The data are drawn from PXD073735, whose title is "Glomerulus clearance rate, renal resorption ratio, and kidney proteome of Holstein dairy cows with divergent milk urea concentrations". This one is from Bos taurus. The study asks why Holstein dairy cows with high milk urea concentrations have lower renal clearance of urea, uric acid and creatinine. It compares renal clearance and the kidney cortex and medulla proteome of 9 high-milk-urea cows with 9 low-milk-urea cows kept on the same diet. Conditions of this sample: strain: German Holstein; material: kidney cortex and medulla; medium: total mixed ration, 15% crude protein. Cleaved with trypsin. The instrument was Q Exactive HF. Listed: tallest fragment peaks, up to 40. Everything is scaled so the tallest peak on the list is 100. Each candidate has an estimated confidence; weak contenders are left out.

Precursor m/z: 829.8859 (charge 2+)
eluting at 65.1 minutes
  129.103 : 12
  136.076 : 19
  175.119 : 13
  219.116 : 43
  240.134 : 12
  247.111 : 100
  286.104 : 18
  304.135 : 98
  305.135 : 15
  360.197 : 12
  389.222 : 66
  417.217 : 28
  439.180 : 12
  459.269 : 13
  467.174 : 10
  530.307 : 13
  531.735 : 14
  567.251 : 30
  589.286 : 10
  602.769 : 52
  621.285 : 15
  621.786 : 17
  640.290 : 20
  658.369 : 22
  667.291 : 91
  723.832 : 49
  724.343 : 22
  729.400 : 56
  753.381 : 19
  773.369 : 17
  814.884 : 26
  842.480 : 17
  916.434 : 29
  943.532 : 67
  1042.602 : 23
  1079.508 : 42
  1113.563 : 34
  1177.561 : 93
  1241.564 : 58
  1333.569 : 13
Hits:
* TSDYLYYISNEYK	90%
Modifications: none | Monoisotopic mass: 1657.7512 Da | Mass error: +3.7 ppm | Bonds covered: 5 of 12 | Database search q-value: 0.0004 | Source protein: Dipeptidyl peptidase 4 (DPP4, P81425) | Protein positions: 410-422 | Taxon: Bos taurus | Specificity: one end was not made by the enzyme | Stretches of unproven order: T1-Y4, S9-K13
Labelled peaks: [(1079.508, "y8"), (916.434, "y7"), (640.290, "y5"), (753.381, "y6"), (136.076, "Y immonium"), (286.104, "b3-H2O"), (531.735, "y8-NH3++"), (129.103, "y1-H2O"), (439.180, "a4"), (467.174, "b4")]